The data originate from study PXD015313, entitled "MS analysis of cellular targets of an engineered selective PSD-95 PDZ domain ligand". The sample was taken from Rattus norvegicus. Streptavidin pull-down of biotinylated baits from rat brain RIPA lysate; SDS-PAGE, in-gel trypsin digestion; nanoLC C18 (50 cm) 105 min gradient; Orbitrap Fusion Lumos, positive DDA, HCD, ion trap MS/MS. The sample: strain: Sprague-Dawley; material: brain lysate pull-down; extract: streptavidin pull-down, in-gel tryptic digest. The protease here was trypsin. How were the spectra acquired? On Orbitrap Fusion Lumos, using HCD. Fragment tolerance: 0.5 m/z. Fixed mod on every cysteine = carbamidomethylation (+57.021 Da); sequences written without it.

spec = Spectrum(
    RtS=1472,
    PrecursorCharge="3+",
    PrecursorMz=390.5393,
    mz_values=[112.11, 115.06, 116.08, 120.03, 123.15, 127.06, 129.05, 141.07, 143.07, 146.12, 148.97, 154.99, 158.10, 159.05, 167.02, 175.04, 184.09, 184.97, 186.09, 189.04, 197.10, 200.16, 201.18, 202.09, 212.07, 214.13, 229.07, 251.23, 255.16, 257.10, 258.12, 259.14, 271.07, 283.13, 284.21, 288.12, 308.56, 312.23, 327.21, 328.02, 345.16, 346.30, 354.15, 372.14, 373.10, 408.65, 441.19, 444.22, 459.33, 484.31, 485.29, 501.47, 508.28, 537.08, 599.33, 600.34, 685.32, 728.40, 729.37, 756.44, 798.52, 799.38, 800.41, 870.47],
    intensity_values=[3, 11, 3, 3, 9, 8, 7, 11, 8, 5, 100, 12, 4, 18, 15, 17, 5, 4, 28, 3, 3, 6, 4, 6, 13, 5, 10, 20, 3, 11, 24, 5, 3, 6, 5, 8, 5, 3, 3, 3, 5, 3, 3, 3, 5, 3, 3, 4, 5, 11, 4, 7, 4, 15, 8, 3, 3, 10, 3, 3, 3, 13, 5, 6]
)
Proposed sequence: PGGAAAEDGRLR (near certain, 98%)
Calculated mass: 1168.5949 Da
Matched intensity: 28%
Bond coverage: 9 of 11
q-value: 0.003
Protein match: Disks large homolog 2 (Dlg2, Q63622)
Organism: Rattus norvegicus
Measured neutral mass: 1168.596 Da
Peak labels:
251.23  y4++
175.04  y1
537.08  y11++
212.07  b3
799.38  y7-NH3
154.99  b2
484.31  y4-NH3
127.06  a2
288.12  y2
283.13  b4
800.41  y7-NH3 13C
184.09  a3
373.10  y6++
485.29  y4-NH3 13C
508.28  y10++
408.65  y7++
354.15  b5
271.07  y2-NH3